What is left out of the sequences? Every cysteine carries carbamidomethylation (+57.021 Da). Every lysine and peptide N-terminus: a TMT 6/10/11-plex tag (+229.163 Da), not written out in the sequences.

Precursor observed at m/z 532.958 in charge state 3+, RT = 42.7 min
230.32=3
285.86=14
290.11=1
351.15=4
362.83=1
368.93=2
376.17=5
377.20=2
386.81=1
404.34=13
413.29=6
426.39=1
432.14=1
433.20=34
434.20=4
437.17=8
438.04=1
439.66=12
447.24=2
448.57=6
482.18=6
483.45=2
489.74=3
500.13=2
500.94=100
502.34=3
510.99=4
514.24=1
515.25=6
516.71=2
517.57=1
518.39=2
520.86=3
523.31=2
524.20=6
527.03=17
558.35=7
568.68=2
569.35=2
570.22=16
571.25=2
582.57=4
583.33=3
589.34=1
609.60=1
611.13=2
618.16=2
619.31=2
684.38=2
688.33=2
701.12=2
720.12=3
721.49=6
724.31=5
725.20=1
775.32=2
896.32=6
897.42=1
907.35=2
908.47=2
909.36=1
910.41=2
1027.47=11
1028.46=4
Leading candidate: HDLETAMHGK
Confidence in the match: firm
Modified residues: only the fixed ones
Chemical formula: C63[13C]8H115N17[15N]2O20S
Matched intensity: 49%
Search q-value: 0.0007
Observed mass: 1595.852 Da
Order taken from the database: H1-D2, L3-E4
Assigned peaks:
285.86 y3^2 or y6-H2O^3
351.15 y4^2
376.17 y1
404.34 b5-H2O^2
413.29 b5^2
433.20 y2
434.20 y2 isotope
437.17 y6^2
439.66 b6-H2O^2
448.57 b6^2
482.18 b2
527.03 p-H2O^3
558.35 y8^2
570.22 y3
571.25 y3 isotope
611.13 b9^2
724.31 b4
725.20 b4 isotope
896.32 b6
897.42 b6 isotope
1027.47 b7
1028.46 b7 isotope

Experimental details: Organisms in this study: Homo sapiens and Mus musculus. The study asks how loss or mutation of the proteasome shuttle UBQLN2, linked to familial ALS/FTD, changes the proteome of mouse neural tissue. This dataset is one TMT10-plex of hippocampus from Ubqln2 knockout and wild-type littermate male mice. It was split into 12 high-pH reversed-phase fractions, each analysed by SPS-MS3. Sample details: material: hippocampus; tmt channels: Ubqln2 knockout and wild type littermates mixed; method: TMT10-plex SPS-MS3, Orbitrap Fusion; fraction: 3. The peptides come from proteins digested with trypsin. Peptides were fragmented with CID. Fragments were measured at unit resolution, so match them within 0.5 m/z.